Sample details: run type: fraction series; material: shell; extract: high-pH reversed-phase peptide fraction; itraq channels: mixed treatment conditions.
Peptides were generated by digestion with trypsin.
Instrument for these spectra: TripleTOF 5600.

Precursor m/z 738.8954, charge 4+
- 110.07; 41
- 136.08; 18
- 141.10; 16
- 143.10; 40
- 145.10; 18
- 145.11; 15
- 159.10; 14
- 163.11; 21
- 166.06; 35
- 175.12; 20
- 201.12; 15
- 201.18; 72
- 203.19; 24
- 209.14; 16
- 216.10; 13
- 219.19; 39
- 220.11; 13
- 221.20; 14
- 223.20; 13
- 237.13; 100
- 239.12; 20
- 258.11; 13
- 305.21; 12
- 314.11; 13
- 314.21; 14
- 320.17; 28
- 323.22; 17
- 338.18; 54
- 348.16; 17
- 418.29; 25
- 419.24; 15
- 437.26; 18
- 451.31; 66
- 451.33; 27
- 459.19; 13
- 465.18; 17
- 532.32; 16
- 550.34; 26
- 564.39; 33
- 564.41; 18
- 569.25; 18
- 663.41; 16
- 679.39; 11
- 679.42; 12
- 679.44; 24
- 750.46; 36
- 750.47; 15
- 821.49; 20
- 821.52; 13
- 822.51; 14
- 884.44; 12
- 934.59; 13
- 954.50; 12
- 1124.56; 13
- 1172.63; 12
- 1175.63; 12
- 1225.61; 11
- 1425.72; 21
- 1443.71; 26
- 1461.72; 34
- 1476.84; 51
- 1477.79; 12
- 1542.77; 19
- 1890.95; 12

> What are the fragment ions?
564.41  y2
679.42  y3
750.47  y4
821.52  y5
934.59  y6
237.13  b2
338.18  b3
437.26  b4
550.34  b5
663.41  b6
750.46  b7
1461.72  b13
1890.95  b17
320.17  b3-H2O
419.24  b4-H2O
532.32  b5-H2O
1443.71  b13-H2O
1542.77  b14-H2O
209.14  a2
258.11  internal AAD
314.21  internal TVL
459.19  internal TNDQ
110.07  imm. H

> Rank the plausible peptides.
1. VHTVLISTQHDETVTNDQIAADLK[iTRAQ8plex] - 0.99

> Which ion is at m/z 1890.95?
At m/z 1890.95 the ion is b17, which denotes the first 17 residues (VHTVLISTQHDETVTND), charge 1+.